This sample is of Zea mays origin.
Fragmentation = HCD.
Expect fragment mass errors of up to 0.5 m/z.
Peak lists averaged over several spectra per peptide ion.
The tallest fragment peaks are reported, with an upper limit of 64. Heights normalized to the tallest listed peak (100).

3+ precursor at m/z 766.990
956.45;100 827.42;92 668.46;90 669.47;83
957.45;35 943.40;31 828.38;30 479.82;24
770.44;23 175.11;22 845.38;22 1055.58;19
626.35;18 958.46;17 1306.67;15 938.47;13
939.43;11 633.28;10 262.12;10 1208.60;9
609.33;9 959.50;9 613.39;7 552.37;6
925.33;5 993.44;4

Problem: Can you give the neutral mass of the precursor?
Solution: Multiplying (m/z − 1.00728) by 3 gives a neutral mass of 2297.948 Da.

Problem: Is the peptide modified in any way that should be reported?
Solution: Yes (phosphorylation on S1 and oxidation on M5).

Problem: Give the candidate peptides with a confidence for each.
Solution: S[Phospho]QQKM[Oxidation]DELSTVEGGSNYSSR - confident, 98%

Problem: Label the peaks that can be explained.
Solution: 175.11: y1 | 262.12: y2 | 479.82: b8-H3PO4 2+ | 552.37: b4 | 609.33: y5-NH3 | 613.39: y12-H2O 2+ | 626.35: y5 | 770.44: y7 | 827.42: y8 | 828.38: y8 isotope | 845.38: b7-H3PO4 or b16-H3PO4 2+ | 925.33: b7-H2O | 938.47: y17 2+ or y9-H2O | 943.40: b7 | 956.45: y9 | 957.45: y9 isotope | 993.44: y18-H2O 2+ | 1055.58: y10

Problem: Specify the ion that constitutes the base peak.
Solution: You are looking at y9 at m/z 956.45, which corresponds to the last 9 residues (EGGSNYSSR), charge 1+.

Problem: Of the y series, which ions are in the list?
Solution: y1, y2, y5, y7, y8, y9 and y10.